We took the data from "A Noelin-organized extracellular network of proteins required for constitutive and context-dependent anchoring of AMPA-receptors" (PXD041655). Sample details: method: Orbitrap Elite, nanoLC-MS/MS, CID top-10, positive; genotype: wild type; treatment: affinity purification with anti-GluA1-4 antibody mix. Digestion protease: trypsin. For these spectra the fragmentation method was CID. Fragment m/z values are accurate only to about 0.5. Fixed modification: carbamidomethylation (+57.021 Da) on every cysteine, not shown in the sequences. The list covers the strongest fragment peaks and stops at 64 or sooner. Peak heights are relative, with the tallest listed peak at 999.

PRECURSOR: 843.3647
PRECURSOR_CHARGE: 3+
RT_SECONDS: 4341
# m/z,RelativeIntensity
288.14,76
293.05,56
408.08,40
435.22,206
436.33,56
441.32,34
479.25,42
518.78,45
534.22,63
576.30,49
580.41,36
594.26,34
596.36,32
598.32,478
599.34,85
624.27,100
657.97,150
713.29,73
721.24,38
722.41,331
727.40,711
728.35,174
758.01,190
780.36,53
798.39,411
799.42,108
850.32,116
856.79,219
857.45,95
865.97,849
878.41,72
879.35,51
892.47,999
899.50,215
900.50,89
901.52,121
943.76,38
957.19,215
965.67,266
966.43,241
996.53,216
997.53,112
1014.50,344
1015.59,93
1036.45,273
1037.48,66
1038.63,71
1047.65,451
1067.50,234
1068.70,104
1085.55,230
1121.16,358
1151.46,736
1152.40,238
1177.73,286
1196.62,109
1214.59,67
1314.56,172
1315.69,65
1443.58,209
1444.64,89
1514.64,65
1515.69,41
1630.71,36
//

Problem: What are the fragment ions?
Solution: 288.14 is y2, 435.22 is y3, 598.32 is y4, 727.40 is y5, 798.39 is y6, 899.50 is y7, 1014.50 is y8, 1085.55 is y9, 1214.59 is y10, 624.27 is b5, 721.24 is b6, 850.32 is b7, 1036.45 is b9, 518.78 is b9^2, 1151.46 is b10, 576.30 is b10^2, 1314.56 is b11, 657.97 is b11^2, 1443.58 is b12, 722.41 is b12^2, 1514.64 is b13, 758.01 is b13^2, 865.97 is b15^2, 901.52 is b16^2, 1047.65 is b18^2, 1121.16 is b19^2, 1177.73 is b20^2, 580.41 is y4-H2O, 780.36 is y6-H2O, 996.53 is y8-H2O, 1067.50 is y9-H2O, 713.29 is b12-H2O^2, 856.79 is b15-H2O^2, 892.47 is b16-H2O^2, 1038.63 is b18-H2O^2, 596.36 is a5, 436.33 is y3 iso1, 599.34 is y4 iso1, 728.35 is y5 iso1, 799.42 is y6 iso1, 900.50 is y7 iso1, 997.53 is y8-H2O iso1, 1015.59 is y8 iso1, 1037.48 is b9 iso1, 1315.69 is b11 iso1, 1444.64 is b12 iso1, 1515.69 is b13 iso1

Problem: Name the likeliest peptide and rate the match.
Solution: [Gln->pyro-Glu]-QIDHFPEDADYEADTAEYFLR
Match probability: 99%

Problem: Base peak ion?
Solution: m/z 892.47 is identified as b16-H2O^2, representing the first 16 residues (QIDHFPEDADYEADTA), charge 2+ after loss of water.

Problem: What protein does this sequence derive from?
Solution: Voltage-dependent calcium channel gamma-2 subunit (Cacng2, O88602, Mus musculus), residues 79 to 99 (not unique: other genes encoding it, 1).

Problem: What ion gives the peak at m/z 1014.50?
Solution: Assignment for m/z 1014.50: y8, i.e. the last 8 residues (DTAEYFLR), charge 1+.